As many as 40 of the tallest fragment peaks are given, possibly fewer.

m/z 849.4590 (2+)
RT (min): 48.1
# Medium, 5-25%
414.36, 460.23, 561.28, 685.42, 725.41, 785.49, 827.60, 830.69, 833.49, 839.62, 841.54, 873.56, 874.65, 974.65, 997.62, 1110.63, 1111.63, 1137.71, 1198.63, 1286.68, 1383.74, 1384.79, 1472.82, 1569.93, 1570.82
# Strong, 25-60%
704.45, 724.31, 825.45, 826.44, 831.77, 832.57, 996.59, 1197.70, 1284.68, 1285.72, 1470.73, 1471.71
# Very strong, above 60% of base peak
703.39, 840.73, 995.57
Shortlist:
1. KVSVSSDGLTYTATLR (confidence 99%)
Modifications: none; Mass error: +2.3 ppm; Explained intensity: 81%; Residues the ladder does not order: G8-L9, A13-R16
Explained peaks: 460.23 = y(4)+; 561.28 = y(5)+ +T; 724.31 = y(6)+ +Y; 825.45 = y(7)+ +T; 995.57 = y(9)+ +GL; 1110.63 = y(10)+ +D; 1197.70 = y(11)+ +S; 1284.68 = y(12)+ +S; 1383.74 = y(13)+ +V; 1470.73 = y(14)+ +S; 1569.93 = y(15)+ +V; 785.49 = y(15)++; 414.36 = b(4)+; 703.39 = b(7)+ +SSD; 873.56 = b(9)+ +GL; 974.65 = b(10)+ +T; 1137.71 = b(11)+ +Y; 685.42 = b(7)-H2O+; 840.73 = parent-H2O++; 704.45 = b(7)+ M+1; 725.41 = y(6)+ M+1; 826.44 = y(7)+ M+1; 874.65 = b(9)+ M+1; 996.59 = y(9)+ M+1; 1111.63 = y(10)+ M+1; 1198.63 = y(11)+ M+1; 1285.72 = y(12)+ M+1; 1384.79 = y(13)+ M+1; 1471.71 = y(14)+ M+1; 1570.82 = y(15)+ M+1

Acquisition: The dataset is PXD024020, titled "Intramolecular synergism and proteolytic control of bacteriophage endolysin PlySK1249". Organisms in this study: Streptococcus agalactiae FSL S3-026 and Streptococcus dysgalactiae subsp. equisimilis SK1249. The digest was prepared with trypsin. Fragments were measured at unit resolution, so match them within 0.5 m/z.